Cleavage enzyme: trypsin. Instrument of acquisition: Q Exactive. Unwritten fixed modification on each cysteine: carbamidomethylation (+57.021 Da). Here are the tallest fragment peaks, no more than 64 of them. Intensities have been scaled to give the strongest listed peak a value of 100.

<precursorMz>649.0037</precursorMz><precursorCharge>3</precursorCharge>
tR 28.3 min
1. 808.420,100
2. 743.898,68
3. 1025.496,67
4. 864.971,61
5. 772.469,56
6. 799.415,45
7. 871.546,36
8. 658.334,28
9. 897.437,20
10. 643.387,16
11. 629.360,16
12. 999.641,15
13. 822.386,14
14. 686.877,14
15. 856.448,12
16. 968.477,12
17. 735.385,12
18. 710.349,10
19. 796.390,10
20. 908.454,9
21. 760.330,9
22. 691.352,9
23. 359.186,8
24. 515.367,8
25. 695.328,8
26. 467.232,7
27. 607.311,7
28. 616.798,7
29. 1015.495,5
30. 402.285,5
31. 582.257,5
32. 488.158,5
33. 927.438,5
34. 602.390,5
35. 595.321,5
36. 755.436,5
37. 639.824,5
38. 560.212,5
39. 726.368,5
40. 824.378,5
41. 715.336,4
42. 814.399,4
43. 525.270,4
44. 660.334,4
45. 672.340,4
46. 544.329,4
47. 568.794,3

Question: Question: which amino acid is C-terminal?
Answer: R, that is, arginine.

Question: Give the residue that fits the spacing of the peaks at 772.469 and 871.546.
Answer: The interval measures 99.077 and matches valine (V), residue mass 99.068.

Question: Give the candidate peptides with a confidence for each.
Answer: DTLENDEEKVGAEIVKR
Confidence in the match: very strong, 99%

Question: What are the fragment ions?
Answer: y3 = 402.285 | y4 = 515.367 | y11^2+ = 629.360 | y12^2+ = 686.877 | y13-NH3^2+ = 735.385 | y13^2+ = 743.898 | y7-NH3 = 755.436 | y7 = 772.469 | y14-H2O^2+ = 799.415 | y14^2+ = 808.420 | y15-NH3^2+ = 856.448 | y15^2+ = 864.971 | y8 = 871.546 | y9 = 999.641

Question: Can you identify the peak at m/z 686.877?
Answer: m/z 686.877, ion y12^2+, the last 12 residues (DEEKVGAEIVKR), charge 2+.

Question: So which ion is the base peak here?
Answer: Ion y14^2+ is the peak at m/z 808.420: the last 14 residues (ENDEEKVGAEIVKR), charge 2+.

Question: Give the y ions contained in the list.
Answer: y3, y4, y7, y8, y9, y11, y12, y13, y14 and y15.